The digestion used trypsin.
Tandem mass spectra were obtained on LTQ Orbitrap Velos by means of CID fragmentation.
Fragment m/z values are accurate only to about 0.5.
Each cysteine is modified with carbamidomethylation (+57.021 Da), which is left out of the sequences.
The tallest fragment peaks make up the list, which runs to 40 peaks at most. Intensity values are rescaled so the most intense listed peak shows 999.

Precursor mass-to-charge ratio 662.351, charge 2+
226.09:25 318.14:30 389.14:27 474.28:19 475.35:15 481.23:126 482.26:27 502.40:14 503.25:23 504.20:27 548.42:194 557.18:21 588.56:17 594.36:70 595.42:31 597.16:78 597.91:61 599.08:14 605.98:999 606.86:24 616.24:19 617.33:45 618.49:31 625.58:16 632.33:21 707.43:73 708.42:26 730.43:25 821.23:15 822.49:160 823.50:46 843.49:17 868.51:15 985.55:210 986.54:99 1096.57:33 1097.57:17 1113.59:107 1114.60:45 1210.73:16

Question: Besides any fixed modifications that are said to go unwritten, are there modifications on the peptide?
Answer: None.

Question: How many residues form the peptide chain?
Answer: Length: 12 residues.

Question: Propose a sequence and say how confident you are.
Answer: LPQYDLIYGGGK, 0.99

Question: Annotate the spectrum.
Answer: y11(2+) = 605.98, y9 = 985.55, y10-H2O(2+) = 548.42, y8 = 822.49, y5 = 481.23, y10 = 1113.59, y9 isotope = 986.54, y7 = 707.43, y6 = 594.36, y8 isotope = 823.50, b5 = 617.33, y10 isotope = 1114.60, y10-NH3 = 1096.57, y6 isotope = 595.42, y4 = 318.14, y5 isotope = 482.26, y7 isotope = 708.42, b6 = 730.43, b7 = 843.49, y10-NH3 isotope = 1097.57

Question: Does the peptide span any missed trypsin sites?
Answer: None were missed.

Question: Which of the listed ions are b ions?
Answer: b5, b6 and b7.